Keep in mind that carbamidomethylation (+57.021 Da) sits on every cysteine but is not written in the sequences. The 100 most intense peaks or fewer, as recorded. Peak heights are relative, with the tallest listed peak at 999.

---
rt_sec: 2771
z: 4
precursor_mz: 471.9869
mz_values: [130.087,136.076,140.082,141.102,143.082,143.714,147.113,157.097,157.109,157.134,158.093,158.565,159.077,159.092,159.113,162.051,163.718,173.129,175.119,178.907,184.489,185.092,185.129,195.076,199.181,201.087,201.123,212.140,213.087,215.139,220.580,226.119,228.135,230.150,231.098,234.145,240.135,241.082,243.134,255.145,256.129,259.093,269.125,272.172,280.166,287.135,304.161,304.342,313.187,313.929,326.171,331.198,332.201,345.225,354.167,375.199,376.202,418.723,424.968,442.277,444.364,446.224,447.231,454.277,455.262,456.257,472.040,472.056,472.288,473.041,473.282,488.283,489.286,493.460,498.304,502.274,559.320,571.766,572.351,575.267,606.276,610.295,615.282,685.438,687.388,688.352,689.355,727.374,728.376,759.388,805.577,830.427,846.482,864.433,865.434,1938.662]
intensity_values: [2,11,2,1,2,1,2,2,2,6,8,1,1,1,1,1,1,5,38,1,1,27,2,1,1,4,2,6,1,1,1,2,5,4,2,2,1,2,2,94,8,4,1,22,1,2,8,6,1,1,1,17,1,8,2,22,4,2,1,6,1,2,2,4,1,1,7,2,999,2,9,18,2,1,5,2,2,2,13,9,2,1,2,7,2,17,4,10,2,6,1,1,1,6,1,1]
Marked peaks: 175.119 y(1), 304.161 y(2), 375.199 y(3), 488.283 y(4), 559.320 y(5), 280.166 y(5)^2, 498.304 b(4), 727.374 b(6), 864.433 b(7), 571.766 b(9)^2, 615.282 b(10)^2, 157.109 y(1)-18, 158.093 y(1)-17, 287.135 y(2)-17, 606.276 b(10)-18^2, 256.129 int(SPA), 136.076 Y immonium, 376.202 y(3) M+1, 489.286 y(4) M+1, 728.376 b(6) M+1, 865.434 b(7) M+1
Match: RLIDNDHYDSPAIAER [0.99]
Modifications: none | Molecular formula: C80H125N25O28 | Monoisotopic mass: 1883.9126 Da | Bond coverage: 10 of 15 | Measured neutral mass: 1883.918 Da

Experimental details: The digestion used trypsin. Recorded on Q Exactive.